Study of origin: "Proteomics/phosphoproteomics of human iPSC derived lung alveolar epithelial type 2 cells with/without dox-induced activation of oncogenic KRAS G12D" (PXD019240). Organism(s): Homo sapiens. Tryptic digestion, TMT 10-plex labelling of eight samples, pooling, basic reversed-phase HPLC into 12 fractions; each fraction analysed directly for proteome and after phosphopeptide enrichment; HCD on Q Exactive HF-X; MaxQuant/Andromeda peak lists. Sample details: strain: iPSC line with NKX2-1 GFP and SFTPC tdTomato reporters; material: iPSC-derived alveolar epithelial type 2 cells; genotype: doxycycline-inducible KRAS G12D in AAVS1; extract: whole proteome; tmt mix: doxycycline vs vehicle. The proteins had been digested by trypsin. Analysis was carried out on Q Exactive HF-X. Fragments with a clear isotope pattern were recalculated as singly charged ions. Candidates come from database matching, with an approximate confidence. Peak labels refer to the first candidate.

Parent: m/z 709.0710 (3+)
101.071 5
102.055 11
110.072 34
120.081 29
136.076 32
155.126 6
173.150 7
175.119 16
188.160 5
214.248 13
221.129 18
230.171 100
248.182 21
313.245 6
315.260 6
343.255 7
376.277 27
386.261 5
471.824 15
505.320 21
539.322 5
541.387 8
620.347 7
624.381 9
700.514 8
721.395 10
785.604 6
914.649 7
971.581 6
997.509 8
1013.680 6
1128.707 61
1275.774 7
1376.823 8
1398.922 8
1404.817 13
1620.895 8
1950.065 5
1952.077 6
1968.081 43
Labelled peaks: y1 (376.277), y2 (505.320), y3 (620.347), y4 (721.395), y6 (997.509), b1 (343.255), b2 (700.514), b4++ (471.824), b5 (1013.680), b6 (1128.707), b7 (1275.774), b8 (1404.817), b10 (1620.895), a1 (315.260), a3 (785.604), a8 (1376.823), imm E (102.055), imm F (120.081), intact tag (230.171)
Proposed peptides: {"(+229.16)-IK(+229.16)LEADFETDEK(+229.16)": "confident, 99%"}
Modifications: a TMT 6/10/11-plex tag on the N-terminus, a TMT 6/10/11-plex tag on K2 and a TMT 6/10/11-plex tag on K12
Elemental formula: C87[13C]12H160N17[15N]3O30
Calculated monoisotopic mass: 2124.1923 Da
Mass error: -0.5 ppm
Share of listed intensity explained: 57%
Cleavages seen: 10 of 11
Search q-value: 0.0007